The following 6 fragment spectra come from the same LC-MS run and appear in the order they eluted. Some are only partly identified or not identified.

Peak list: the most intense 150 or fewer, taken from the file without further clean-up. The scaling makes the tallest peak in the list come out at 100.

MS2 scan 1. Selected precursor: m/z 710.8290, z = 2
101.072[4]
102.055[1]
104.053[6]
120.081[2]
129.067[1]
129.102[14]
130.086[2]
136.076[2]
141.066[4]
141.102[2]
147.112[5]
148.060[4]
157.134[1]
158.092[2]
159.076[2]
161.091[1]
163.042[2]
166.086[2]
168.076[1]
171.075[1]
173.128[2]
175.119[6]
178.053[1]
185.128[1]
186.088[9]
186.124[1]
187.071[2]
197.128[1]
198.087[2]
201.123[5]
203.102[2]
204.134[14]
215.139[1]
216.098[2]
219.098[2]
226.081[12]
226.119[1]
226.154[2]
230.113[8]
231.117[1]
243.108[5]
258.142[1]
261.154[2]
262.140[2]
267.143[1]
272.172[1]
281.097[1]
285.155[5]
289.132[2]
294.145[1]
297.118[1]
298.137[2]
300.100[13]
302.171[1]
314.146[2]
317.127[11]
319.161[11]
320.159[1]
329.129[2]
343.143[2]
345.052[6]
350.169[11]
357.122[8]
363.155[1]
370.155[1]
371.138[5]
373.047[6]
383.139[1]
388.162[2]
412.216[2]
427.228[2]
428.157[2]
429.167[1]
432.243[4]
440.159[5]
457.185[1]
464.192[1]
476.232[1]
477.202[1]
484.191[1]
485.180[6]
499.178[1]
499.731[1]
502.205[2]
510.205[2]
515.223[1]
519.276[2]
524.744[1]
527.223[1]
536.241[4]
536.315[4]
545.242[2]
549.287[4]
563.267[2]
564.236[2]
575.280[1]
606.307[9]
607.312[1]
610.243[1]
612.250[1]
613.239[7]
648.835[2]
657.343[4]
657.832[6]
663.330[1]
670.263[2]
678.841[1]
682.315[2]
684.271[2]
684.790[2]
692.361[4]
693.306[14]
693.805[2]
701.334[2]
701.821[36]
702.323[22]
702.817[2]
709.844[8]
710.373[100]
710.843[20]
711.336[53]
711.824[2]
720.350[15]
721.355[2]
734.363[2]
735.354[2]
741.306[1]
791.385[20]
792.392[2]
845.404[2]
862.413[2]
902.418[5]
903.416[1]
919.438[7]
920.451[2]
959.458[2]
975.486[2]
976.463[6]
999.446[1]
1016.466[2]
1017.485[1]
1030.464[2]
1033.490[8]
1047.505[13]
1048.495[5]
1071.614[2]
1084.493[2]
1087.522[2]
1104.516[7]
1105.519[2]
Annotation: 147.112 is y1 +K | 319.161 is y2 +D[Carbamidomethyl] | 432.243 is y3 +I | 519.276 is y4 +S | 606.307 is y5 +S | 720.350 is y6 +N | 791.385 is y7 +A | 919.438 is y8 +Q | 1033.490 is y9 +N | 1104.516 is y10 +A | 186.088 is b2 +QG | 317.127 is b3 +M | 388.162 is b4 +A | 502.205 is b5 +N | 129.102 is y1-H2O | 130.086 is y1-NH3 | 902.418 is y8-NH3 | 1016.466 is y9-NH3 | 168.076 is b2-H2O | 300.100 is b3-NH3 | 370.155 is b4-H2O | 371.138 is b4-NH3 | 484.191 is b5-H2O | 485.180 is b5-NH3 | 612.250 is b6-H2O | 613.239 is b6-NH3 | 684.271 is b7-NH3 | 1084.493 is b11-H2O | 101.072 is a1 | 158.092 is a2 | 289.132 is a3 | 701.821 is precursor-H2O^2+ | 173.128 is internal SI-CO | 201.123 is internal SI | 243.108 is internal NQ | 314.146 is internal ANQ | 104.053 is Imm-M | 607.312 is y5 13C | 702.323 is precursor-H2O^2+ 13C | 721.355 is y6 13C | 792.392 is y7 13C | 903.416 is y8-NH3 13C | 1105.519 is y10 13C
Proposed peptide: QGMANQANSSID[Carbamidomethyl]K, medium

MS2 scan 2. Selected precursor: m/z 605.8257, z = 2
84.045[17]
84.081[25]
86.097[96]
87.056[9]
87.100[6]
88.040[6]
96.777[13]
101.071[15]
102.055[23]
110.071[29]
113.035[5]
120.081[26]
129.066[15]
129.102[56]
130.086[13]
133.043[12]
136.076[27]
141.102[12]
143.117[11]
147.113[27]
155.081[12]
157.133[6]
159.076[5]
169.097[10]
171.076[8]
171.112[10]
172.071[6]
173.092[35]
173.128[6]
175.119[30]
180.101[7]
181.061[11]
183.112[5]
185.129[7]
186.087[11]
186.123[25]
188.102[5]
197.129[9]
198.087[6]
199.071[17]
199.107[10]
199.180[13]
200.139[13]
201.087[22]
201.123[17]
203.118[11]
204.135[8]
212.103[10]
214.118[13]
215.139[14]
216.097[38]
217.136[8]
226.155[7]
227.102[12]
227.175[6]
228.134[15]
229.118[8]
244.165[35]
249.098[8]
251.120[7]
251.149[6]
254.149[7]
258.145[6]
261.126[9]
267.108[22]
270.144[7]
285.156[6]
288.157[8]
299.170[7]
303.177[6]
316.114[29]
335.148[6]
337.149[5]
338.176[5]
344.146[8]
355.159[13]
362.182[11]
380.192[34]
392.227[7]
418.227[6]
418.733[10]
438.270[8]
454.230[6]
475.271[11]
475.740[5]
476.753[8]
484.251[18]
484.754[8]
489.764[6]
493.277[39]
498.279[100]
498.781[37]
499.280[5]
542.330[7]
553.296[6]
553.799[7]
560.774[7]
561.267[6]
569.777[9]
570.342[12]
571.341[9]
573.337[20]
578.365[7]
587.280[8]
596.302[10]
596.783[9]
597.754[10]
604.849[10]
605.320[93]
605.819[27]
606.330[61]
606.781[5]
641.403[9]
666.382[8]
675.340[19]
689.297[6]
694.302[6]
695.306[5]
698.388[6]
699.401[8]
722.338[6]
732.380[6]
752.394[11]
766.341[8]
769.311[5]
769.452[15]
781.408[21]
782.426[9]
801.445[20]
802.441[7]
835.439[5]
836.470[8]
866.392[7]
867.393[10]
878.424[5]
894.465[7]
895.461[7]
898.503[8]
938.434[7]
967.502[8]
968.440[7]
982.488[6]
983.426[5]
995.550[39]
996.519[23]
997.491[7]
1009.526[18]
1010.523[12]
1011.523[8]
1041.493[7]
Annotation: 147.113 is y1 +K | 244.165 is y2 +P | 542.330 is y5 +QGL | 641.403 is y6 +V | 769.452 is y7 +Q | 898.503 is y8 +E | 995.550 is y9 +P | 498.279 is y9^2+ | 216.097 is b2 +TN | 129.102 is y1-H2O | 130.086 is y1-NH3 | 226.155 is y2-H2O | 489.764 is y9-NH3^2+ | 198.087 is b2-H2O | 199.071 is b2-NH3 | 188.102 is a2 | 285.156 is a3 | 299.170 is internal QGL | 337.149 is internal PEQ-H2O | 355.159 is internal PEQ | 454.230 is internal PEQV | 84.045 is Imm-E-H2O | 84.081 is Imm-K-NH3 | 86.097 is Imm-L/I | 87.056 is Imm-N | 101.071 is Imm-Q | 102.055 is Imm-E | 87.100 is Imm-L/I 13C | 498.781 is y9^2+ 13C | 499.280 is y9^2+ 13C2
Proposed peptide: TNPEQVQGLPK, high

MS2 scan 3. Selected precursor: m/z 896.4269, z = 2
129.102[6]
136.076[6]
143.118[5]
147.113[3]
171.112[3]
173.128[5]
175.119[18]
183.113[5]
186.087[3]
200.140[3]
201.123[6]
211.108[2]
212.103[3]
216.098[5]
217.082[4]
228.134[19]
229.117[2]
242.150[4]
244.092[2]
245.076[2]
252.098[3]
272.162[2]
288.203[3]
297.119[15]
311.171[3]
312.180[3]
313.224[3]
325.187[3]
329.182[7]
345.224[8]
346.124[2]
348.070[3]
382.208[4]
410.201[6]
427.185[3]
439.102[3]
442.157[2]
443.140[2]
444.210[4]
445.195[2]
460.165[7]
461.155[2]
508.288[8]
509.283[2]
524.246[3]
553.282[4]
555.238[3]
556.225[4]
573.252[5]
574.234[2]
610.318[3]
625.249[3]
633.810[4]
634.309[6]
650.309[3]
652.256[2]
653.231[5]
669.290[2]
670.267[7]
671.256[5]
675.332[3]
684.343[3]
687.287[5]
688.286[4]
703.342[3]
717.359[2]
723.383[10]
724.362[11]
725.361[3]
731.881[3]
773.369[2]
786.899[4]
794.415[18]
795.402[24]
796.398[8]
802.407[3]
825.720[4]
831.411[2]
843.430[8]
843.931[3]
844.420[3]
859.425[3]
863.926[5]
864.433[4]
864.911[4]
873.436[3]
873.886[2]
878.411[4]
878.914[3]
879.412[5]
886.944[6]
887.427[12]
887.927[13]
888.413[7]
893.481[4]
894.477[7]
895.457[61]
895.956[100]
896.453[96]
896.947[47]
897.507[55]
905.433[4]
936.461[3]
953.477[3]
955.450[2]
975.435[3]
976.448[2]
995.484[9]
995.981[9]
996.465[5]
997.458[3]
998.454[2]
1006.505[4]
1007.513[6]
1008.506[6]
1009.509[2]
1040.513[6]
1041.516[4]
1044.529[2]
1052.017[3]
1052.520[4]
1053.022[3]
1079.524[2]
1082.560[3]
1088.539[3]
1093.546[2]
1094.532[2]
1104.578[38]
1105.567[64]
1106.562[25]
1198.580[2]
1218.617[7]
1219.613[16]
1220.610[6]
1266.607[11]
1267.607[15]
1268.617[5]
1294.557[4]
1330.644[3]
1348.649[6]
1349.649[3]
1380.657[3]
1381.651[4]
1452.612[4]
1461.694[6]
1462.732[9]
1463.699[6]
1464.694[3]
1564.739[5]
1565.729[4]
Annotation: 175.119 is y1 +R | 288.203 is y2 +I | 345.224 is y3 +G | 508.288 is y4 +Y | 723.383 is y6 +SQ | 794.415 is y7 +A | 893.481 is y8 +V | 1105.567 is y10 +PN[Deamidated] | 553.282 is y10^2+ | 1219.613 is y11 +N | 1348.649 is y12 +E | 1564.739 is y14 +TD | 228.134 is b2 +LN | 329.182 is b3 +T | 444.210 is b4 +D | 573.252 is b5 +E | 687.287 is b6 +N | 1088.539 is y10-NH3 | 1330.644 is y12-H2O | 211.108 is b2-NH3 | 311.171 is b3-H2O | 427.185 is b4-NH3 | 555.238 is b5-H2O | 556.225 is b5-NH3 | 669.290 is b6-H2O | 670.267 is b6-NH3 | 200.140 is a2 | 887.427 is precursor-H2O^2+ | 346.124 is internal TDE | 460.165 is internal NTDE | 136.076 is Imm-Y | 688.286 is b6 13C | 887.927 is precursor-H2O^2+ 13C | 1106.562 is y10 13C | 1220.610 is y11 13C | 1349.649 is y12 13C | 1565.729 is y14 13C
Proposed peptide: LNTDENPN[Deamidated]VASQYGIR, low; or LNTDENPNVASQ[Deamidated]YGIR, very low

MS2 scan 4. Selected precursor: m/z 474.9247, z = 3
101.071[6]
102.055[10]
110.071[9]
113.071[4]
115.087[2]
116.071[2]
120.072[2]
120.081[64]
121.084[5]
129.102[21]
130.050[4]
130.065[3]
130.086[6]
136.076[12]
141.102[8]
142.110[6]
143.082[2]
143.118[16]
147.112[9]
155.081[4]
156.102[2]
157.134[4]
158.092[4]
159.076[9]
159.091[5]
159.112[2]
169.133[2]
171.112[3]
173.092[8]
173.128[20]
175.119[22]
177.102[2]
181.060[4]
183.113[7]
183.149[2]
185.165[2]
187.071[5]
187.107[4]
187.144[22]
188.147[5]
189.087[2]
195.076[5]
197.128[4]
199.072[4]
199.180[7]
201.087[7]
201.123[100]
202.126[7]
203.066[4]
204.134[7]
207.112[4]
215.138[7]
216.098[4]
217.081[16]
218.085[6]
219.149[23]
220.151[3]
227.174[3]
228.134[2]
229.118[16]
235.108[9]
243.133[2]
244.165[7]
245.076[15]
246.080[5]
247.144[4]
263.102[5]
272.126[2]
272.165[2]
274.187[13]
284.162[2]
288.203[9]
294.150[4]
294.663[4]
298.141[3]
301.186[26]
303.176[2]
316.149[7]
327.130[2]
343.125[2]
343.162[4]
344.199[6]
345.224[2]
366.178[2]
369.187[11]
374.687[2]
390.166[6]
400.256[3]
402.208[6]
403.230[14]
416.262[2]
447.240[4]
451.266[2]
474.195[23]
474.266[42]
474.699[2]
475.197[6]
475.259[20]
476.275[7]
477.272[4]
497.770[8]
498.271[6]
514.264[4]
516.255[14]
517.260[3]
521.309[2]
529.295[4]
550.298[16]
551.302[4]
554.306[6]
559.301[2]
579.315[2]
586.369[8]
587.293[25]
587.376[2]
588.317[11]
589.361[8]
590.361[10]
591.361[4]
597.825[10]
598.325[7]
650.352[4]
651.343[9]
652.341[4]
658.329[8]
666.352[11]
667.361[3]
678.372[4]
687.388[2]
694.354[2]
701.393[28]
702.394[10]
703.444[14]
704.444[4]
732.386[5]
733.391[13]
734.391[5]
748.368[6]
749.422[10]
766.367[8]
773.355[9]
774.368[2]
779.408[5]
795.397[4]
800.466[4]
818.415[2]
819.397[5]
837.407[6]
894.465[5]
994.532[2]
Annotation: 147.112 is y1 +K | 244.165 is y2 +P | 529.295 is y4 +E[Carbamidomethyl]V | 666.352 is y5 +H | 447.240 is y7^2+ +NI | 994.532 is y8 +T | 497.770 is y8^2+ | 554.306 is y9^2+ +L | 597.825 is y10^2+ +S | 229.118 is b2 +DL | 316.149 is b3 +S | 894.465 is b8 | 129.102 is y1-H2O | 130.086 is y1-NH3 | 298.141 is b3-H2O | 201.123 is a2 | 110.071 is Imm-H | 202.126 is a2 13C | 498.271 is y8^2+ 13C | 598.325 is y10^2+ 13C | 667.361 is y5 13C
Proposed peptide: DLSLTNIHE[Carbamidomethyl]VPK, very low; or DLSLTNIHEVPK[Carbamidomethyl], very low

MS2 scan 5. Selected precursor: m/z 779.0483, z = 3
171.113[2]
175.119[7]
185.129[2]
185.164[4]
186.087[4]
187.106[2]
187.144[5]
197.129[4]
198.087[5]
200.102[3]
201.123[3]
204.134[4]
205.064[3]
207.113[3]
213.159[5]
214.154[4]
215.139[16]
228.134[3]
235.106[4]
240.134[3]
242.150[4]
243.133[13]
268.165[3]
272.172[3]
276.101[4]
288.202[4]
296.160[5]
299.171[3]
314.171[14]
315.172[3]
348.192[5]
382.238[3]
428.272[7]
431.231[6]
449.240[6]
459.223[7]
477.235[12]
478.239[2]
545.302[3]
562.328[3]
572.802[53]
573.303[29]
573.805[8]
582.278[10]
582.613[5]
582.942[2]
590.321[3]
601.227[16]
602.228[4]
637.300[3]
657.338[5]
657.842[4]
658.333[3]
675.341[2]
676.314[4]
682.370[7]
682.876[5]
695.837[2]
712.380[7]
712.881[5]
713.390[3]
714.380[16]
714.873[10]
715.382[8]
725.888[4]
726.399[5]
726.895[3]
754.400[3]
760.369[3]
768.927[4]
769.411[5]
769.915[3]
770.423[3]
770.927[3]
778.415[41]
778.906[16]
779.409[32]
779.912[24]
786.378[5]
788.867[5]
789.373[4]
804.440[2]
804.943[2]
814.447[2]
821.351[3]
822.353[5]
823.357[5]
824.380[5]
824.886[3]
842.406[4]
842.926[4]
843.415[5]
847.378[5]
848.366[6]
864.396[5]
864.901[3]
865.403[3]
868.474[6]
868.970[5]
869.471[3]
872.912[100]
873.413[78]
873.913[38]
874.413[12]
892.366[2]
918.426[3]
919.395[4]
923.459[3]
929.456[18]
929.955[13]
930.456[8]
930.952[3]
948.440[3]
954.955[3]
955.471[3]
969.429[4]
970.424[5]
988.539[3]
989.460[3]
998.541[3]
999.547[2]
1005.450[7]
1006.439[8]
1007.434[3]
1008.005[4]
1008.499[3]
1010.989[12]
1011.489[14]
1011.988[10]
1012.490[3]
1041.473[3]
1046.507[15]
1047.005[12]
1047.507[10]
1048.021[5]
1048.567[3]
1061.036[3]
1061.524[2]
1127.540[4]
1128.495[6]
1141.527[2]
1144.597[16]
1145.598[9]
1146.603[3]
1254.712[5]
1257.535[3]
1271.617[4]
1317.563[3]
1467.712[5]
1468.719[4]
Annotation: 175.119 is y1 +R | 272.172 is y2 +P | 428.272 is y3 +R | 657.338 is y5 +ND | 754.400 is y6 +P | 1144.597 is y10 | 572.802 is y10^2+ | 695.837 is y12^2+ +MD | 788.867 is y14^2+ +GE | 824.380 is y15^2+ +A | 872.912 is y16^2+ +P | 929.456 is y17^2+ +L | 1010.989 is y18^2+ +Y | 1046.507 is y19^2+ +A | 243.133 is b2 +EL | 314.171 is b3 +A | 477.235 is b4 +Y | 590.321 is b5 +L | 864.396 is y16-NH3^2+ | 296.160 is b3-H2O | 459.223 is b4-H2O | 215.139 is a2 | 449.240 is a4 | 185.129 is internal LA | 197.129 is internal VP | 207.113 is internal AY-CO | 235.106 is internal AY | 348.192 is internal LAY | 601.227 is internal PAGEMD | 315.172 is b3 13C | 478.239 is b4 13C | 573.303 is y10^2+ 13C | 573.805 is y10^2+ 13C2 | 602.228 is internal PAGEMD 13C | 789.373 is y14^2+ 13C | 824.886 is y15^2+ 13C | 864.901 is y16-NH3^2+ 13C | 865.403 is y16-NH3^2+ 13C2 | 873.413 is y16^2+ 13C | 873.913 is y16^2+ 13C2 | 874.413 is y16^2+ 13C3 | 929.955 is y17^2+ 13C | 930.456 is y17^2+ 13C2 | 930.952 is y17^2+ 13C3 | 1011.489 is y18^2+ 13C | 1011.988 is y18^2+ 13C2 | 1012.490 is y18^2+ 13C3 | 1047.005 is y19^2+ 13C | 1047.507 is y19^2+ 13C2 | 1145.598 is y10 13C | 1146.603 is y10 13C2
Proposed peptide: ELAYLPAGEMDPHGVPNDRPR via the M+1 peak, high

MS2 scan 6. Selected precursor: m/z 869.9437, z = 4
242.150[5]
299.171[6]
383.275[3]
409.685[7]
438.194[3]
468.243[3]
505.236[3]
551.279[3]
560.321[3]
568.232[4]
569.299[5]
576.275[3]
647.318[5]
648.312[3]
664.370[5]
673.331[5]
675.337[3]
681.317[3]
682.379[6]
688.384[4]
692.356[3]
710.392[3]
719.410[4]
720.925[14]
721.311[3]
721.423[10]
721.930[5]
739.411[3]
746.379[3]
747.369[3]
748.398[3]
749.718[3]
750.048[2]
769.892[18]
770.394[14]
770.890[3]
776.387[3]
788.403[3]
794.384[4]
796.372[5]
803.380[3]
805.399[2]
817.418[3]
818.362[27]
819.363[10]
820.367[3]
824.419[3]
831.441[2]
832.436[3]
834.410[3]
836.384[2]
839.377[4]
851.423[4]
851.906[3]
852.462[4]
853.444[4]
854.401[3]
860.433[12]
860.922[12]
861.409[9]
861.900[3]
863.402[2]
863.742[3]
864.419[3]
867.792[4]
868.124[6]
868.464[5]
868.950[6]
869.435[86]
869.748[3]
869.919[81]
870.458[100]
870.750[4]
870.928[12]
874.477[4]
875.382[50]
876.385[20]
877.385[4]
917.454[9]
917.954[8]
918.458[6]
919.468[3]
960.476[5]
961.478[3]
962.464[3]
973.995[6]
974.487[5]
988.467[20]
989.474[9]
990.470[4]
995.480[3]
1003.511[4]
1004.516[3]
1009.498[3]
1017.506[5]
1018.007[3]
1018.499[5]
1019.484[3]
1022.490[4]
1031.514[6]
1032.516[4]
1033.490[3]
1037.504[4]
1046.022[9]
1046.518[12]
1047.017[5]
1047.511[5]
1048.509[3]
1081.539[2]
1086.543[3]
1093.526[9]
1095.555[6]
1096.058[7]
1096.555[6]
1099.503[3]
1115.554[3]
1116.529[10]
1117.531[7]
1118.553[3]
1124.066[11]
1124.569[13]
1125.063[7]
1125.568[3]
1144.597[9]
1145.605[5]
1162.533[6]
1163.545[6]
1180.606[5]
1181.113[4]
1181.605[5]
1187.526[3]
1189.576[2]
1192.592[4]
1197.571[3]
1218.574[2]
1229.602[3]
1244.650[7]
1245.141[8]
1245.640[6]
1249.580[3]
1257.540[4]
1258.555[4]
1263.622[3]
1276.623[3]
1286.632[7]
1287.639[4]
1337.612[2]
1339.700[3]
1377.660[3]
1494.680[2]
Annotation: 505.236 is y4 | 721.311 is y6 +SE | 818.362 is y7 +P | 409.685 is y7^2+ | 875.382 is y8 +G | 438.194 is y8^2+ | 988.467 is y9 +L | 1116.529 is y10 +Q | 1229.602 is y11 +L | 1286.632 is y12 +G | 383.275 is b3 +LLR | 960.476 is b8 | 1031.514 is b9 +A | 1144.597 is b10 +L | 788.403 is b14^2+ | 860.433 is b16^2+ +SG | 917.454 is b17^2+ +N | 973.995 is b18^2+ +L | 1017.506 is b19^2+ +S | 1046.022 is b20^2+ +G | 1095.555 is b21^2+ +V | 1124.066 is b22^2+ +G | 749.718 is b22^3+ | 1180.606 is b23^2+ +L | 867.792 is b25^3+ +QL | 1099.503 is y10-NH3 | 1093.526 is y22-H2O^2+ | 851.423 is b16-H2O^2+ | 1037.504 is b20-NH3^2+ | 1086.543 is b21-H2O^2+ | 1115.554 is b22-NH3^2+ | 242.150 is internal LQ | 299.171 is internal GLQ | 750.048 is b22^3+ 13C | 819.363 is y7 13C | 820.367 is y7 13C2 | 868.124 is b25^3+ 13C | 868.464 is b25^3+ 13C2 | 876.385 is y8 13C | 877.385 is y8 13C2 | 917.954 is b17^2+ 13C | 918.458 is b17^2+ 13C2 | 961.478 is b8 13C | 989.474 is y9 13C | 990.470 is y9 13C2 | 1018.007 is b19^2+ 13C | 1018.499 is b19^2+ 13C2 | 1032.516 is b9 13C | 1046.518 is b20^2+ 13C | 1047.017 is b20^2+ 13C2 | 1047.511 is b20^2+ 13C3 | 1096.058 is b21^2+ 13C | 1096.555 is b21^2+ 13C2 | 1117.531 is y10 13C | 1124.569 is b22^2+ 13C | 1125.063 is b22^2+ 13C2 | 1125.568 is b22^2+ 13C3 | 1145.605 is b10 13C | 1181.113 is b23^2+ 13C | 1181.605 is b23^2+ 13C2 | 1287.639 is y12 13C
Proposed peptide: LLRPDDYSALKDSTSGNLSGVGLQLGPSEQSDR via the M+1 peak, fairly high

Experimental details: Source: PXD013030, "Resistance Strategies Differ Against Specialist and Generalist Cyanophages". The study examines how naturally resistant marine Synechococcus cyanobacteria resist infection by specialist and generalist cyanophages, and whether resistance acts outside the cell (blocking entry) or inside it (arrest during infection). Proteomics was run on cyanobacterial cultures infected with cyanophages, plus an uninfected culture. Enzyme: trypsin. Spectra were acquired by HCD fragmentation; the instrument was Q Exactive.